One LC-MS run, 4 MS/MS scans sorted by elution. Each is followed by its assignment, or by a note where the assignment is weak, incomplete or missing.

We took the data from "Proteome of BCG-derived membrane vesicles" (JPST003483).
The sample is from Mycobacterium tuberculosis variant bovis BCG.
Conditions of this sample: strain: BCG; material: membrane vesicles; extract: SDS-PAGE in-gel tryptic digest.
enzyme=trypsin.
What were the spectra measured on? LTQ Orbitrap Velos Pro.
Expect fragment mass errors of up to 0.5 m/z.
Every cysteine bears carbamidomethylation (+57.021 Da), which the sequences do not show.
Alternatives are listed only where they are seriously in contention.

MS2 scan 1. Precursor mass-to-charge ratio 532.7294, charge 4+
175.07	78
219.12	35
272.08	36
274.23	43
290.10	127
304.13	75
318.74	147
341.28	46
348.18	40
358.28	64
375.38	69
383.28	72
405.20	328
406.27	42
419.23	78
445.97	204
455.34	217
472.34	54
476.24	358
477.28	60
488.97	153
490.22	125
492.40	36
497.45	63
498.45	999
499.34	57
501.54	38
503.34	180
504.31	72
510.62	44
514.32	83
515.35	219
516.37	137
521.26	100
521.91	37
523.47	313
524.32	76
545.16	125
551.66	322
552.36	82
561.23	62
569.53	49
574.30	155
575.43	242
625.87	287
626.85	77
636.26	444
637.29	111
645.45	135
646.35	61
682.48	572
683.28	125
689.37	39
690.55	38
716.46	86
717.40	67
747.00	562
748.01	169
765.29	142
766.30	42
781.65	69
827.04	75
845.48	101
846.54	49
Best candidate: no reliable match

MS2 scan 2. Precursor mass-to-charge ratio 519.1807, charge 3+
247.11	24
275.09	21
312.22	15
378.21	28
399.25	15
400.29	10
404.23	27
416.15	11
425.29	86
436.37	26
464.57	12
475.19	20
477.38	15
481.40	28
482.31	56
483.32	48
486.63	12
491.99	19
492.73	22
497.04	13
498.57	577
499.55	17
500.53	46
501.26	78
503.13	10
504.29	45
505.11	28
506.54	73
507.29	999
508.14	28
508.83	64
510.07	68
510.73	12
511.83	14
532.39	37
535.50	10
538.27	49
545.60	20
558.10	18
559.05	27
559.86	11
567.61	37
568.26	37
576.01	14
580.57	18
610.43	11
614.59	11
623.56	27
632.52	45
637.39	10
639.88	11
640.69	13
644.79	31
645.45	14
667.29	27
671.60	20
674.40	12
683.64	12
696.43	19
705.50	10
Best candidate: EYEATLEECCAK and an iron(III) ion in place of three protons (+52.911 Da), position not fixed by the fragments, 0.40; another sequence or form, 0.60
Peak annotations:
378.21 → y3
538.27 → y4
667.29 → y5
425.29 → y6(2+)
532.39 → y8(2+)
275.09 → b2-18

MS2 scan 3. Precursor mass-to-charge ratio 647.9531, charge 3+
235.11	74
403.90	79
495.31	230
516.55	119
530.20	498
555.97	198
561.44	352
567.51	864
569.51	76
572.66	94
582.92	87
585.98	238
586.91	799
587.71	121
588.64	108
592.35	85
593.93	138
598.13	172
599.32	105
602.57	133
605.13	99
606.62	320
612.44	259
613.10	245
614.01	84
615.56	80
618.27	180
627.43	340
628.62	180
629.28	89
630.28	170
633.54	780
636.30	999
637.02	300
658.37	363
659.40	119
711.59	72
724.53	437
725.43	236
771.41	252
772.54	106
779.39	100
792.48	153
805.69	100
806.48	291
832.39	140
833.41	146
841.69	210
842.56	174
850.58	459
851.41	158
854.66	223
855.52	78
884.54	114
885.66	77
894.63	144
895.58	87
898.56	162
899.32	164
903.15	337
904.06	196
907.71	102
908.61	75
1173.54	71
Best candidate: HPYFYAPELLYYANK with an iron(III) ion in place of three protons (+52.911 Da) (unlocalised), 0.90
Organism: Bos taurus
Peak annotations:
495.31 → y4
658.37 → y5
771.41 → y6
884.54 → y7
854.66 → y13(2+)
903.15 → y14(2+)
235.11 → b2
779.39 → b6
724.53 → b11(2+)
841.69 → b13(2+)
898.56 → b14(2+)
832.39 → b13-18(2+)
659.40 → y5 iso1
772.54 → y6 iso1
885.66 → y7 iso1

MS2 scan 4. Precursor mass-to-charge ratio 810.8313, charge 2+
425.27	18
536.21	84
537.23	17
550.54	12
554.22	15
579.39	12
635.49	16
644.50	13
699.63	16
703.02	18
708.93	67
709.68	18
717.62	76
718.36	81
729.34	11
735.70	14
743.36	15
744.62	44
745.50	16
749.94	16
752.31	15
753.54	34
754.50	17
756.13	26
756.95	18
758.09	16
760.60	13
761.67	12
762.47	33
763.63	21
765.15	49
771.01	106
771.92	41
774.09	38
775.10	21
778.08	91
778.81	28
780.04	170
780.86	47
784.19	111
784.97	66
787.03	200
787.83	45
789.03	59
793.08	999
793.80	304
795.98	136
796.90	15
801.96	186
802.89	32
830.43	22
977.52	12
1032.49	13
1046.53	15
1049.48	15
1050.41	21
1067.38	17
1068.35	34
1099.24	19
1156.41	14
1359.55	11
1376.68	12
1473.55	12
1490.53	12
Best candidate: DAFLGSFLYEYSR, carrying an iron(III) ion in place of three protons (+52.911 Da) at an undetermined site, 0.40; another sequence or form, 0.60
Peak annotations:
830.43 → y6
536.21 → y4-18
1050.41 → b9-17
801.96 → p-18(2+)